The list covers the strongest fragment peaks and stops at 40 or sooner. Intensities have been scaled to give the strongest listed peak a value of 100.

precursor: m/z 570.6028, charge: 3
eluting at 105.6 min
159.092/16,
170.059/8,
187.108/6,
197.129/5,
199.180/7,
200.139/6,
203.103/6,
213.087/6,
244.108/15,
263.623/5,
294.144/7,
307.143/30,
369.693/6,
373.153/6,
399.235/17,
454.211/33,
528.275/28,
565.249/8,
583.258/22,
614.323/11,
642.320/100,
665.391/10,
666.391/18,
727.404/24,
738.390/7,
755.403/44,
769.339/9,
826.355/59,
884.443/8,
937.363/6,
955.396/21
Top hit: RELENLEGWEFC(+57.02)K (confident)
PTMs: carbamidomethylation on C12; Calculated mass: 1708.7879 Da; Precursor error: -0.8 ppm; Intensity explained: 81%; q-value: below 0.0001; Taxon: Aquifex aeolicus; Residues whose order the peaks leave open: R1-L3, C12-K13
Peaks accounted for: {"imm W": 159.092, "int(GW)": 244.108, "y2+": 307.143, "b6-NH3++": 369.693, "int(EGW)": 373.153, "b3+": 399.235, "y3+": 454.211, "b4+": 528.275, "y4+": 583.258, "a5+": 614.323, "b5+": 642.320, "a6+": 727.404, "b6+": 755.403, "y5+": 769.339, "y6+": 826.355, "b7+": 884.443, "y7+": 955.396}

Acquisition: Organism: Aquifex aeolicus. Sample conditions: strain: VF5; material: cells; medium: SME mineral medium with H2/CO2 and thiosulfate; time: late exponential phase; extract: soluble fraction. Proteins were proteolysed with trypsin. Which instrument and fragmentation? Q Exactive and HCD.